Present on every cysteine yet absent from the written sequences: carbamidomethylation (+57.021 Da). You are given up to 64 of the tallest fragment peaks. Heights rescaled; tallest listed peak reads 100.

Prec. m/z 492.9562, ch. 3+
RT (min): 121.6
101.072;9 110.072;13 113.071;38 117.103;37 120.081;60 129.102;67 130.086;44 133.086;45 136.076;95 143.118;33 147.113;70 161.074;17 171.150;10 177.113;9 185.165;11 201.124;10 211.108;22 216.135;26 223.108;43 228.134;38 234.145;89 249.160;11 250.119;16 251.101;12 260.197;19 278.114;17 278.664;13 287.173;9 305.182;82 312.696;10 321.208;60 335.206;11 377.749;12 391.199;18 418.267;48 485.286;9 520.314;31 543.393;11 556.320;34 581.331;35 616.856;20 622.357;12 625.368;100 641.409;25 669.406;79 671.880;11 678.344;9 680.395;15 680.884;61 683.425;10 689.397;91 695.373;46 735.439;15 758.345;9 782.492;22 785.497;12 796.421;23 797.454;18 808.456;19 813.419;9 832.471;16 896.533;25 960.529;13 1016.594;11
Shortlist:
1. VQTRAILNYIASK (prob. 99%)
PTMs: none
Bonds covered: 11 of 12
Measured neutral mass: 1475.847 Da
Peak identities: 101.072 = imm(Q); 129.102 = y1-18; 130.086 = y1-17; 136.076 = imm(Y); 147.113 = y1; 201.124 = y4-17^2; 211.108 = b2-17; 216.135 = y2-18; 228.134 = b2; 234.145 = y2; 250.119 = int(NY-28); 278.114 = int(NY); 278.664 = b5^2; 287.173 = y3-18; 305.182 = y3; 335.206 = b6^2; 391.199 = int(LNY); 418.267 = y4; 485.286 = b4; 556.320 = b5; 581.331 = y5; 616.856 = y11-17^2; 622.357 = b11^2; 625.368 = y11^2; 641.409 = a6; 669.406 = b6; 678.344 = y6-17; 680.395 = y12-18^2; 680.884 = y12-17^2; 689.397 = y12^2; 695.373 = y6; 782.492 = b7; 808.456 = y7; 896.533 = b8

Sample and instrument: Origin (species): Homo sapiens. Experimental condition: method: Q Exactive, LC-MS/MS. Spectra were acquired by HCD fragmentation.